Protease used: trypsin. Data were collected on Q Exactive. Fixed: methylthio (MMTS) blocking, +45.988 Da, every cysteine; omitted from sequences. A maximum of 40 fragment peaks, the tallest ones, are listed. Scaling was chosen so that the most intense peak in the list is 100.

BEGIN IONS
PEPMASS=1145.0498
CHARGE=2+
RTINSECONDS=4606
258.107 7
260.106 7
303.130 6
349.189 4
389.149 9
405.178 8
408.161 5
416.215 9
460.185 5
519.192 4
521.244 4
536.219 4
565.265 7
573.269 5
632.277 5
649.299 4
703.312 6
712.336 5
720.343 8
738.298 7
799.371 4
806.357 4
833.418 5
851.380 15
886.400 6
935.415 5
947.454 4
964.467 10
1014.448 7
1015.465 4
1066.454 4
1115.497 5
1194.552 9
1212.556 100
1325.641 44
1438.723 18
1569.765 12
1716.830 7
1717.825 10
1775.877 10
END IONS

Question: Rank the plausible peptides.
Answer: LAMQEFMILPTGASSFSEAMK (99%)

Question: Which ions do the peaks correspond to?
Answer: 258.107 (int QE), 260.106 (int MQ), 303.130 (int GASS), 349.189 (y3), 389.149 (int MQE), 405.178 (int QEF), 408.161 (int EFM), 460.185 (int AMQE), 521.244 (int EFMI), 536.219 (int MQEF), 565.265 (y5), 573.269 (b5), 703.312 (b6-NH3), 712.336 (y6), 720.343 (b6), 799.371 (y7), 851.380 (b7), 886.400 (y8), 964.467 (b8), 1014.448 (y10), 1115.497 (y11), 1194.552 (y12-H2O), 1212.556 (y12), 1325.641 (y13), 1438.723 (y14), 1569.765 (y15), 1716.830 (y16), 1717.825 (y16 iso1)